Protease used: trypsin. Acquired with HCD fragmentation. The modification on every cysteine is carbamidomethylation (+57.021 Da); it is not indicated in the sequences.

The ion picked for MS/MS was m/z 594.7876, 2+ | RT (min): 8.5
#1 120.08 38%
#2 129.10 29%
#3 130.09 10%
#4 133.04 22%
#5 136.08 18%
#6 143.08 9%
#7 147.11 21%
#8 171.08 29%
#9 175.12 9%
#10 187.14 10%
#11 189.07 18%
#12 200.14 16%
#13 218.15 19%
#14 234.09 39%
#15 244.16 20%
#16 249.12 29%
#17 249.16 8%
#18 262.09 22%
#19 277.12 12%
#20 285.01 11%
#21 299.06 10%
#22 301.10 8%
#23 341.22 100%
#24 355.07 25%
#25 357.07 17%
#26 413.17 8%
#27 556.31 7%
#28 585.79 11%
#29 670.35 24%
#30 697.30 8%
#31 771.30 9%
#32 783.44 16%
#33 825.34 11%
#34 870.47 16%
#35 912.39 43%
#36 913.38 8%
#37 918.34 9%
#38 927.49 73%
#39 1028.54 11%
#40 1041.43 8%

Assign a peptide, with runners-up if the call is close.
CTGSLNTNPPK (99%)

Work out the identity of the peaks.
341.22 [y3], 927.49 [y9], 234.09 [a2], 129.10 [y1-H2O], 670.35 [y6], 262.09 [b2], 133.04 [a1], 147.11 [y1], 244.16 [y2], 870.47 [y8], 783.44 [y7], 585.79 [parent-H2O^2+], 1028.54 [y10], 130.09 [y1-NH3], 301.10 [b3-H2O], 556.31 [y5]

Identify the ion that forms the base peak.
For m/z 341.22, the assignment is y3: the last 3 residues (PPK), charge 1+.

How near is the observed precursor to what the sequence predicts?
That is an error of +0.1 ppm, since the calculated m/z is 594.7875.

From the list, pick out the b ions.
b2.

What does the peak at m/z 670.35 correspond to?
m/z 670.35 is y6: the last 6 residues (NTNPPK), charge 1+.